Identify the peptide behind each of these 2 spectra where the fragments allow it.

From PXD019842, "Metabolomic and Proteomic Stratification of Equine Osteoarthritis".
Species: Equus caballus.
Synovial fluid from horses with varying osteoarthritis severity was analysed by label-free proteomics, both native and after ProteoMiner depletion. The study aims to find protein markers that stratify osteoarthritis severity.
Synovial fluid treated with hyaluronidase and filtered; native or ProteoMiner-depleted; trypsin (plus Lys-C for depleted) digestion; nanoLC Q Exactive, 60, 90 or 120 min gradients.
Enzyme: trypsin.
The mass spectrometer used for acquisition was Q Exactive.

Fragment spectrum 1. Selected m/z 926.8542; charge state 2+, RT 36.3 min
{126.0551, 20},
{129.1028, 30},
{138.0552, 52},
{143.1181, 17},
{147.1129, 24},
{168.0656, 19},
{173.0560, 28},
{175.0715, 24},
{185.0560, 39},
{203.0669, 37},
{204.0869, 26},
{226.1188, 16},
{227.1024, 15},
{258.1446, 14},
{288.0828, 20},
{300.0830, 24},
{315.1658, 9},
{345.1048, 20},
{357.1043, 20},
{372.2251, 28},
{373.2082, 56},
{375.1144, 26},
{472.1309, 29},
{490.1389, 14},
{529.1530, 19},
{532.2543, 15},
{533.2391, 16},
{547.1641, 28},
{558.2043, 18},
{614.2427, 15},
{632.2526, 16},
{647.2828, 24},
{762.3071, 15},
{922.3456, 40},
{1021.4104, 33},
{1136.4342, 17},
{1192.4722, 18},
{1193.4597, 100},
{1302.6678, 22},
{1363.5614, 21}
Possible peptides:
#1 DSDGDGIGDVC[+57.0215]DNC[+57.0215]PQ[+0.9840]K (prob. 70%)
#2 DSDGDGIGDVC[+57.0215]DN[+0.9840]C[+57.0215]PQK (prob. 25%)
Matched peaks under the best match:
- y1-H2O, 129.1028
- y1, 147.1129
- internal DG, 173.0560
- a2, 175.0715
- b2-H2O, 185.0560
- b2, 203.0669
- internal PQ[+0.9840], 227.1024
- y2-H2O, 258.1446
- internal DGD, 288.0828
- b3-H2O, 300.0830
- internal DGDG, 345.1048
- b4-H2O, 357.1043
- y3, 373.2082
- b4, 375.1144
- b5-H2O, 472.1309
- b5, 490.1389
- b6-H2O, 529.1530
- y4, 533.2391
- b6, 547.1641
- y5, 647.2828
- y6, 762.3071
- y7, 922.3456
- y8, 1021.4104
- y9, 1136.4342
- y10, 1193.4597
- y12, 1363.5614

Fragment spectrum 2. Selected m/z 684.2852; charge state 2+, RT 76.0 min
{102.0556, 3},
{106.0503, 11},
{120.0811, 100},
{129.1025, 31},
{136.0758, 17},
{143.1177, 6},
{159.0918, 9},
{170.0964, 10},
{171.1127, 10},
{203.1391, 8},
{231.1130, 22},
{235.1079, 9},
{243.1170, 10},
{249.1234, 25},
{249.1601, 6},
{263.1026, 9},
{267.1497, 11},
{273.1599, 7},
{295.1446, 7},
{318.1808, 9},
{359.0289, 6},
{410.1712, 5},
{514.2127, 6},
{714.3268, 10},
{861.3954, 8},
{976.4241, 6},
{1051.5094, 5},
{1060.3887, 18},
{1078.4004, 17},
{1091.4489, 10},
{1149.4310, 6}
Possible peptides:
#1 EFDDFSLSDALS plus a sodium ion in place of a proton (+21.982 Da), site not determined (prob. 90%)
Matched peaks:
- a1, 102.0556
- y1, 106.0503
- Imm-F, 120.0811
- internal FS, 235.1079
- a2, 249.1234
- internal FD, 263.1026
- y5, 514.2127
- y7, 714.3268
- y8, 861.3954
- y9, 976.4241
- b9-H2O, 1060.3887
- b9, 1078.4004
- y10, 1091.4489
- b10, 1149.4310